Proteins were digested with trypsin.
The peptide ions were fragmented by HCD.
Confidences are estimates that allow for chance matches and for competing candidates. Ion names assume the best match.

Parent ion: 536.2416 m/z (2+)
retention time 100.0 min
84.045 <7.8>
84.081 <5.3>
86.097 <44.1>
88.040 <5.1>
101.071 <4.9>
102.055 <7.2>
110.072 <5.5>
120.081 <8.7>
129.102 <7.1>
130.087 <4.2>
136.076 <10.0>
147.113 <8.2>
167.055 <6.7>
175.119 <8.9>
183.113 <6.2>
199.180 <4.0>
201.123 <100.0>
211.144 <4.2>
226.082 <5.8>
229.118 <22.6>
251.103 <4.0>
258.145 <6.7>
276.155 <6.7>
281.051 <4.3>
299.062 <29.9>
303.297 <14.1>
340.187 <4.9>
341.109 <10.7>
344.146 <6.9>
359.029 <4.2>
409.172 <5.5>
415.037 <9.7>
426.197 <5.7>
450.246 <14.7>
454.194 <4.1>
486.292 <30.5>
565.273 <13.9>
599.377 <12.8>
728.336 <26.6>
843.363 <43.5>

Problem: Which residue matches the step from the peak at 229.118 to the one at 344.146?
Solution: The spacing comes out at 115.028. That corresponds to aspartate (D), residue mass 115.027.

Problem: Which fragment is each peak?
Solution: {"175.12": "y1", "450.25": "y3", "565.27": "y4", "728.34": "y5", "843.36": "y6", "229.12": "b2", "344.15": "b3", "88.04": "a1", "201.12": "a2", "84.05": "immonium Q-NH3", "86.10": "immonium L/I", "101.07": "immonium Q", "120.08": "immonium F", "136.08": "immonium Y"}

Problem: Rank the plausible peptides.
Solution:
1. DLDYDFQR	confident

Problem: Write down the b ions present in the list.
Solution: b2 and b3.

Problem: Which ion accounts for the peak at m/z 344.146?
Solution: The identity of the m/z 344.146 peak is b3: the first 3 residues (DLD), charge 1+.

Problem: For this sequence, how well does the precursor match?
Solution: Calc. m/z 536.2407, error +1.6 ppm.

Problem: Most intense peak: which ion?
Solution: That peak, m/z 201.123, is a2: the first 2 residues (DL), charge 1+, minus CO.